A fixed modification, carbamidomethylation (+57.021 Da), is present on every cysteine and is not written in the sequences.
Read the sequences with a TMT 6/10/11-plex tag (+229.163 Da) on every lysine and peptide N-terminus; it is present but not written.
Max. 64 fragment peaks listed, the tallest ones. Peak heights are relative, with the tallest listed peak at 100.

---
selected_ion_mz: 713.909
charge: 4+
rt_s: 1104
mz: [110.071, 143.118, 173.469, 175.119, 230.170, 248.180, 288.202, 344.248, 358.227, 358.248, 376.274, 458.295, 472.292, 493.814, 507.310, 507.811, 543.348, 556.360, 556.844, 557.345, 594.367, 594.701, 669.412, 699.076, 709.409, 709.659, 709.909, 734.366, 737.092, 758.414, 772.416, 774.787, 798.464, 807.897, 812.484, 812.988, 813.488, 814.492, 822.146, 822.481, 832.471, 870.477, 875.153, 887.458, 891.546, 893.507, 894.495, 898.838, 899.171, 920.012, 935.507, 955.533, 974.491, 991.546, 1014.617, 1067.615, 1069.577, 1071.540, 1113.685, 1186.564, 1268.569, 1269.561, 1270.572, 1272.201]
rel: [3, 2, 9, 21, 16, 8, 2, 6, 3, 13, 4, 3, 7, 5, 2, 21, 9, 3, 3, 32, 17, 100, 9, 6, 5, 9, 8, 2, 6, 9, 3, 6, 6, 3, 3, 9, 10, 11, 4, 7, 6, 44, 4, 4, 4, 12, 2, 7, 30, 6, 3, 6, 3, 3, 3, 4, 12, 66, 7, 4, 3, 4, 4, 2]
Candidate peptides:
1. QKPMAVPVKDPSEGGLAAVDR (secure, 99%)
Elemental formula: C117[13C]12H217N30[15N]3O36S
Monoisotopic mass: 2851.6198 Da
Share of listed intensity explained: 73%
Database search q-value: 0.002
From protein: Tubulin alpha chain (CTHT_0073290, G0SHT4)
Location: 359-379
Observed mass: 2851.607 Da
Cleavage: one end was not made by the enzyme
Order taken from the database: P3-M4, P7-V8, V19-D20
Matched peaks:
- b10+++, 594.701
- y11+, 1071.540
- y15++, 870.477
- b6++, 557.345
- b5++, 507.811
- y1+, 175.119
- intact tag, 230.170
- b2++, 358.248
- y19++, 1069.577
- b20+++, 893.507
- internal PVKD, 669.412
- p-NH3++++, 709.659
- y8+, 758.414
- p-NH3++++ isotope, 709.909
- b4++, 472.292
- b18+++ isotope, 822.481
- b6+, 1113.685
- b16+++, 774.787
- b17+++, 798.464
- y20+++, 832.471
- y16++, 920.012
- b15+++, 737.092
- y17++, 955.533
- b13+++, 699.076
- p-H2O++++, 709.409
- b18+++, 822.146
- b10++, 891.546
- y9+, 887.458
- y12+, 1186.564
- b14-H2O++, 1067.615
- y10+, 974.491
- b1+, 358.227
- b9+++, 556.360
- b5+, 1014.617
- y13++, 772.416

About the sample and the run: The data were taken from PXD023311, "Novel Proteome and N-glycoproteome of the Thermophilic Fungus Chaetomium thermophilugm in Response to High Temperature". Species: Thermochaetoides thermophila. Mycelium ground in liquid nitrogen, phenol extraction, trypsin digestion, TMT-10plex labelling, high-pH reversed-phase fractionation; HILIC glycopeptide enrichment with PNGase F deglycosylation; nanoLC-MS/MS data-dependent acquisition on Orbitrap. Sample conditions: strain: CGMCC 3.17990; material: mycelium; medium: CCM medium; time: 3 days growth; temperature: 30, 50 and 55 °C mixed in one TMT set; fraction: 10. Digested with trypsin. Instrument: Q Exactive Plus (fragmentation by HCD).